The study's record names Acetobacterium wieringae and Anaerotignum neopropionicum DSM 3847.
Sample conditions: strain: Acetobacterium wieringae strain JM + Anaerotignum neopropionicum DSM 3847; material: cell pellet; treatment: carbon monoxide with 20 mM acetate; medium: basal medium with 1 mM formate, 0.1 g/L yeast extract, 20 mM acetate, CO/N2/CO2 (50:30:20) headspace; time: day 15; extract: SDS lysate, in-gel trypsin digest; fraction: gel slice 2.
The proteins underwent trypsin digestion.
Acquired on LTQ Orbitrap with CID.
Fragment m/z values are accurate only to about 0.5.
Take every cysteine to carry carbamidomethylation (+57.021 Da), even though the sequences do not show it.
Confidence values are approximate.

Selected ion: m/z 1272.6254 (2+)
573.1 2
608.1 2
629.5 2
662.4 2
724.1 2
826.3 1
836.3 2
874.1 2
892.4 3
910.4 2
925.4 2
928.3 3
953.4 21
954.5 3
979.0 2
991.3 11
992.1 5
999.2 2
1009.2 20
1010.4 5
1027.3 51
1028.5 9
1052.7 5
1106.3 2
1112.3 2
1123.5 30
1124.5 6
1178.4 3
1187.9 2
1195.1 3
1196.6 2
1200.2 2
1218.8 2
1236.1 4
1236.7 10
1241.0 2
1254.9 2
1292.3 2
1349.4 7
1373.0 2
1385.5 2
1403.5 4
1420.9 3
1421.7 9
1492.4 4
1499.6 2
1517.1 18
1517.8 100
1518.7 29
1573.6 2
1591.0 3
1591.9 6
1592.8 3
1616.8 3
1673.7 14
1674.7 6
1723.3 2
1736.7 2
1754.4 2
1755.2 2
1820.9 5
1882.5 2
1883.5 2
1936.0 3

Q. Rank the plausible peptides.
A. STYQEDFGVPALIAVYQDASGNAK (0.99)

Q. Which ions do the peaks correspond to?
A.
| m/z | ion |
|---|---|
| 953.4 | y9 |
| 1052.7 | y10 +V |
| 1123.5 | y11 +A |
| 1236.7 | y12 +I |
| 1420.9 | y14 +AL |
| 1517.8 | y15 +P |
| 1616.8 | y16 +V |
| 1673.7 | y17 +G |
| 1820.9 | y18 +F |
| 1936.0 | y19 +D |
| 928.3 | b8 |
| 1027.3 | b9 +V |
| 1421.7 | b13 |
| 1591.9 | b15 +AV |
| 910.4 | b8-H2O |
| 1009.2 | b9-H2O |
| 1178.4 | b11-NH3 |
| 1573.6 | b15-H2O |
| 1736.7 | b16-H2O |
| 954.5 | y9 iso1 |
| 1028.5 | b9 iso1 |
| 1518.7 | y15 iso1 |
| 1592.8 | b15 iso1 |
| 1674.7 | y17 iso1 |

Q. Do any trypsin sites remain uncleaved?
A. Zero.

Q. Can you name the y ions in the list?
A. y9, y10, y11, y12, y14, y15, y16, y17, y18 and y19.

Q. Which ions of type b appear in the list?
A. b8, b9, b13 and b15.